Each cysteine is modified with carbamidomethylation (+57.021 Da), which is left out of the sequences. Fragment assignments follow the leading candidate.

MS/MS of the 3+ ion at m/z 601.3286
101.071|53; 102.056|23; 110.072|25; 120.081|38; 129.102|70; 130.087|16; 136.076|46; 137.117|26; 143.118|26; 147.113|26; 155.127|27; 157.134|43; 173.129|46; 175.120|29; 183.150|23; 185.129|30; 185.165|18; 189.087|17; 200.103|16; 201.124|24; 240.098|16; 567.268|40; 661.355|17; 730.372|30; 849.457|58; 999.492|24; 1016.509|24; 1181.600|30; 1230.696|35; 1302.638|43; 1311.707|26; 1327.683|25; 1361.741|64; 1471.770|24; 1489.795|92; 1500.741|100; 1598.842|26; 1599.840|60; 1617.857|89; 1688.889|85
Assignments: y1 +K[+8.0142] = 155.127, y11 = 1230.696, y12 +M = 1361.741, y13 +Q = 1489.795, y14 +Q = 1617.857, y15 +A = 1688.889, b2 +LA = 185.129, y1-H2O = 137.117, y14-H2O = 1599.840, a2 = 157.134, immonium Q = 101.071, immonium E = 102.056
Top candidate: LAQQMENR[+10.0083]PSVQAALK[+8.0142], probability 0.55
Observed mass: 1800.964 Da

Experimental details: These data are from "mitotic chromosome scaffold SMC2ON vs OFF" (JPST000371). The sample was obtained from Gallus gallus. The sample: material: mitotic chromosome scaffold; silac mix: SMC2 on versus SMC2 off. Proteolysis was carried out with trypsin. The instrument was LTQ Orbitrap Velos.